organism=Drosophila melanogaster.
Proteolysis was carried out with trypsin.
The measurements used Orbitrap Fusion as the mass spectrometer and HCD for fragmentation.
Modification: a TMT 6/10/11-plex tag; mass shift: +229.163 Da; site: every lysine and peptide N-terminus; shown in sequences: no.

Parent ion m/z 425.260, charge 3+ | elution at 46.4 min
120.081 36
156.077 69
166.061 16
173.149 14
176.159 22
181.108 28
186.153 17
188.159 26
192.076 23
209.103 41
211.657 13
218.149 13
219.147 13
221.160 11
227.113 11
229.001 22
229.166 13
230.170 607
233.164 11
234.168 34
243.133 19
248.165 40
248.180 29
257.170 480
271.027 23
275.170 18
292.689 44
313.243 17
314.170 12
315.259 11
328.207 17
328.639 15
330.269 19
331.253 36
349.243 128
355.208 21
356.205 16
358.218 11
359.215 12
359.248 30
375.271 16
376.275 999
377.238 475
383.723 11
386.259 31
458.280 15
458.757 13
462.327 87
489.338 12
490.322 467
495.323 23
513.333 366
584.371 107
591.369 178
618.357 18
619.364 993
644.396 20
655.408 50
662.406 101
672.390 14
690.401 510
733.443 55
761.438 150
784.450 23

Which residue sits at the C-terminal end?
Lysine, i.e. K.

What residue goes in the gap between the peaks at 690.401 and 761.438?
The residue mass of alanine (A) is 71.037, which matches the gap of 71.037.

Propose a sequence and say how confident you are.
FLEAAHK (confidence 0.99)

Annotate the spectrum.
120.081 F immonium | 181.108 int(AH-CO) | 209.103 int(AH) | 230.170 intact tag | 243.133 int(LE) | 257.170 y2++ | 292.689 y3++ | 314.170 int(LEA) | 328.207 y4++ | 349.243 a1+ | 359.248 y1-NH3+ | 376.275 y1+ | 377.238 b1+ | 383.723 y5-H2O++ | 462.327 a2+ | 490.322 b2+ | 495.323 y2-H2O+ | 513.333 y2+ | 584.371 y3+ | 591.369 a3+ | 619.364 b3+ | 655.408 y4+ | 662.406 a4+ | 672.390 b4-H2O+ | 690.401 b4+ | 733.443 a5+ | 761.438 b5+ | 784.450 y5+

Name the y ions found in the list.
y1, y2, y3, y4 and y5.

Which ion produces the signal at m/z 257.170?
The signal at m/z 257.170 is annotated y2++: the last 2 residues (HK), charge 2+.

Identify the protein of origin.
Regulator of MON1-CCZ1 complex (Bulli, Q9VRX1), residues 581 to 587.